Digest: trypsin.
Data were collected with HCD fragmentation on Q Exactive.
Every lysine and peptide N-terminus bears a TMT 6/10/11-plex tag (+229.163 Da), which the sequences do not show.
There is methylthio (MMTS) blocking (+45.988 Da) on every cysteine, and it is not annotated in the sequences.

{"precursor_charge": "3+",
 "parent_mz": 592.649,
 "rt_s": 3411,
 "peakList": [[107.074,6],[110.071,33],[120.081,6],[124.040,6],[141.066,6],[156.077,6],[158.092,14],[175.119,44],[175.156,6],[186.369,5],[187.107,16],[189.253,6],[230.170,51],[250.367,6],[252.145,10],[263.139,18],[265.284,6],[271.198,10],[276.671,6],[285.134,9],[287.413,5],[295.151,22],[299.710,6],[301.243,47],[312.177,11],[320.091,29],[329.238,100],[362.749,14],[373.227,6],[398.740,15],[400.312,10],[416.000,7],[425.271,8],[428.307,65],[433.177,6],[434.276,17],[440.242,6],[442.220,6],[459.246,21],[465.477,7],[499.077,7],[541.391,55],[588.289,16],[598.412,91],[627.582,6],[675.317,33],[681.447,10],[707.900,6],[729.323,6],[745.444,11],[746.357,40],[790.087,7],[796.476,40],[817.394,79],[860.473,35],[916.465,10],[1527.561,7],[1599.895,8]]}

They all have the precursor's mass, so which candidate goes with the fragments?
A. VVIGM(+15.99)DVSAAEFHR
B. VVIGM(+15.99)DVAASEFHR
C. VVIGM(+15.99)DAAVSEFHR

VVIGM(+15.99)DVAASEFHR, choice B.

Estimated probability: 99%
Interpreted peaks: 175.12 is y1 +R | 312.18 is y2 +H | 459.25 is y3 +F | 588.29 is y4 +E | 675.32 is y5 +S | 746.36 is y6 +A | 817.39 is y7 +A | 916.47 is y8 +V | 329.24 is b1 +V | 428.31 is b2 +V | 541.39 is b3 +I | 598.41 is b4 +G | 745.44 is b5 +M(+15.99) | 860.47 is b6 +D | 158.09 is y1-NH3 | 295.15 is y2-NH3 | 442.22 is y3-NH3 | 729.32 is y6-NH3 | 681.45 is b5-CH4SO | 796.48 is b6-CH4SO | 301.24 is a1 | 400.31 is a2 | 285.13 is int(FH) | 320.09 is int(GM(+15.99)D) | 433.18 is int(IGM(+15.99)D) | 110.07 is imm H | 120.08 is imm F | 230.17 is whole tag